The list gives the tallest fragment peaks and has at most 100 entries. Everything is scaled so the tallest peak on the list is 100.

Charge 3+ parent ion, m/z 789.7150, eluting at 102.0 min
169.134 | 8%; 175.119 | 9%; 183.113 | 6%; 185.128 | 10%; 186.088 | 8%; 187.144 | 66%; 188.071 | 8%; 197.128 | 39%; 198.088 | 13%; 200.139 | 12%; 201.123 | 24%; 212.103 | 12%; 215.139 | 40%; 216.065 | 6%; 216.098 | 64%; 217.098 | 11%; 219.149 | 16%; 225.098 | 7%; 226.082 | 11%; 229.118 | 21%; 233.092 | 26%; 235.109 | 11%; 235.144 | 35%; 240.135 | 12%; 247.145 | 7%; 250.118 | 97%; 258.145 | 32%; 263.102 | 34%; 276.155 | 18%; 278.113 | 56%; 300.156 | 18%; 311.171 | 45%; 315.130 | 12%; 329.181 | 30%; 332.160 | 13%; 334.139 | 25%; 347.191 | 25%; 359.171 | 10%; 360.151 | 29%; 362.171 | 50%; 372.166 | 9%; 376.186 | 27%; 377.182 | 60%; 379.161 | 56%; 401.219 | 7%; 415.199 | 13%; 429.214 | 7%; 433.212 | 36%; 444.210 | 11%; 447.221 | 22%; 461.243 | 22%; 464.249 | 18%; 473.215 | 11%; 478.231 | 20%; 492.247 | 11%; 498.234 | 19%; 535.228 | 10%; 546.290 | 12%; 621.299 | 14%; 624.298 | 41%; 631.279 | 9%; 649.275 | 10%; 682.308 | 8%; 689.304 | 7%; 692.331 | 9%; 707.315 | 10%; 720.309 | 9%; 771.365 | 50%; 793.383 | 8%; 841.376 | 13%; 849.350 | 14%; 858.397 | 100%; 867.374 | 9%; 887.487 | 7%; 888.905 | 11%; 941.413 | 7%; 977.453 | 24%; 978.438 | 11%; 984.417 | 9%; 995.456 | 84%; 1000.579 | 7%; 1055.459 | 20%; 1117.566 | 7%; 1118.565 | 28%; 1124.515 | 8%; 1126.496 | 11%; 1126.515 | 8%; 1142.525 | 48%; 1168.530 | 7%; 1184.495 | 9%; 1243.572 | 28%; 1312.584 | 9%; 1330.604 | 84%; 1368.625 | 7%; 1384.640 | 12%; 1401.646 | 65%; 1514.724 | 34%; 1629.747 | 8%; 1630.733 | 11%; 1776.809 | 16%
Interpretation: ITNYVFDLASTFHSFYNAEK, 99%
Mods: none
Error: +0.5 ppm
Protein's organism: Priestia megaterium
Precursor neutral mass: 2366.123 Da
Residues whose order the peaks leave open: I1-T2, Y16-N17, E19-K20
Fragment matches: 858.397 is y7; 250.118 is int. NY-CO; 995.456 is y8; 1330.604 is y11; 187.144 is a2; 1401.646 is y12; 216.098 is int. TN; 377.182 is y6-H2O^2+; 379.161 is int. TNY; 278.113 is int. NY; 771.365 is y6; 362.171 is int. VFD; 1142.525 is y9; 311.171 is b3-H2O; 624.298 is y5; 215.139 is b2; 197.128 is b2-H2O; 263.102 is int. FD; 1514.724 is y13; 258.145 is y2-H2O; 329.181 is b3; 1243.572 is y10; 376.186 is int. FDL; 347.191 is y3; 201.123 is int. DL-CO; 977.453 is y8-H2O; 447.221 is int. FDLA; 229.118 is int. DL; 478.231 is int. TNYV; 498.234 is y8^2+; 276.155 is y2; 300.156 is int. DLA; 464.249 is a4; 1776.809 is y15; 219.149 is int. VF-CO; 198.088 is int. TN-H2O; 841.376 is y7-NH3; 315.130 is int. NAE; 217.098 is int. SF-H2O; 235.109 is int. SF; 473.215 is int. STFH; 978.438 is y8-NH3; 444.210 is y4-NH3; 492.247 is b4; 888.905 is y15^2+; 535.228 is int. HSFY; 185.128 is int. LA; 372.166 is int. FHS; 1312.584 is y11-H2O; 1629.747 is y14; 1124.515 is y9-H2O; 186.088 is int. NA; 247.145 is int. VF; 225.098 is int. HS

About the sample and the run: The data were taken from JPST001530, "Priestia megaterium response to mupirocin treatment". Taxon: Priestia megaterium NBRC 15308 = ATCC 14581. Conditions of this sample: strain: NBRC 15308 (ATCC 14581). Proteolysis was carried out with trypsin. The mass spectrometer was Q Exactive.